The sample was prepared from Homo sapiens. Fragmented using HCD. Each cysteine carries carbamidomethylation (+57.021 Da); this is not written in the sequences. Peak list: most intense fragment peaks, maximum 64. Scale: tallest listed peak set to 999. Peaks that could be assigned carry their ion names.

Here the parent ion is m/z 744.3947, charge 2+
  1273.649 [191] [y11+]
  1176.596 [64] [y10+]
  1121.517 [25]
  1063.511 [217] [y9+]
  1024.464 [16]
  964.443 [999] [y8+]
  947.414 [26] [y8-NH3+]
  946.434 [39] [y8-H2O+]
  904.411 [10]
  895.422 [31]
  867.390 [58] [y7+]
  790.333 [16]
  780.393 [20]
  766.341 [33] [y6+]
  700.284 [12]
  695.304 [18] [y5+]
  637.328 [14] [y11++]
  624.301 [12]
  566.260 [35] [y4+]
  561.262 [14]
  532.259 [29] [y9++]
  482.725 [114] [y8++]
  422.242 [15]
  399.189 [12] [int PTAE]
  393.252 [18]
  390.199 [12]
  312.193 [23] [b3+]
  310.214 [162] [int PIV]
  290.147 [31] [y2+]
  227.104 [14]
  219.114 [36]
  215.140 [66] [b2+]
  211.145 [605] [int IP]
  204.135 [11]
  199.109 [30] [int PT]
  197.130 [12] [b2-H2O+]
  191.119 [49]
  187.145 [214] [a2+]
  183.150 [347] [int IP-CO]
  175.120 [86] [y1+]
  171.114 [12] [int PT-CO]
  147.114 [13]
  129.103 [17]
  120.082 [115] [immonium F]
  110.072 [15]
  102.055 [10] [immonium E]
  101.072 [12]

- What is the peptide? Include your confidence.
    TIPIVPTAEFQ(deam)DR, probability 0.99

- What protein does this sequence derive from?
  Glutamate dehydrogenase 1, mitochondrial (GLUD1, P00367), residues 484 to 496.

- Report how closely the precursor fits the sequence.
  +5.4 ppm, based on a calculated m/z of 744.3907.

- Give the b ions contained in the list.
  b2 and b3.